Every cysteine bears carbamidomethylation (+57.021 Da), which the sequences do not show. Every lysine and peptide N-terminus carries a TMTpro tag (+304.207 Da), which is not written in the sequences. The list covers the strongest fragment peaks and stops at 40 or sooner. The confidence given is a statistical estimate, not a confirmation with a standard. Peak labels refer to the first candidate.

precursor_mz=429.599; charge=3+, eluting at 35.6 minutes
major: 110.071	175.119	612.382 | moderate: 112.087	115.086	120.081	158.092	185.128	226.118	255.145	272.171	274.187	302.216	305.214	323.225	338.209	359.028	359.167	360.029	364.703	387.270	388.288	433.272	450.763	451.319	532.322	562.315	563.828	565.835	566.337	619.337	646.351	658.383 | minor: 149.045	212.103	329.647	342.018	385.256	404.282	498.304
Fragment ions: 175.119 y(1) +R | 274.187 y(2) +V | 387.270 y(3) +L | 612.382 y(5) +PQ | 404.282 b(1) +V | 338.209 b(3)(2+) +RD | 450.763 b(5)(2+) +PQ | 158.092 y(1)-NH3 | 498.304 y(4)-NH3 | 658.383 b(3)-NH3 | 112.087 imm. R-NH3 | 305.214 cleaved tag
Putative peptide: VRDPQLVR
P(correct): 99%
Modifications: only the fixed ones
Chemical formula: C50[13C]7H100N16[15N]2O15
Calculated monoisotopic mass: 1285.7791 Da
Bonds covered: 5 of 7
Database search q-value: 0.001
Protein match: RAS guanyl-releasing protein 2 (RASGRP2, Q7LDG7)
Protein's organism: Homo sapiens
Residues whose order the peaks leave open: R2-D3, P4-Q5

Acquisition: Sample source (organism): Homo sapiens. Enzyme: trypsin. The instrument in this experiment was Orbitrap Exploris 480; ions were fragmented by HCD.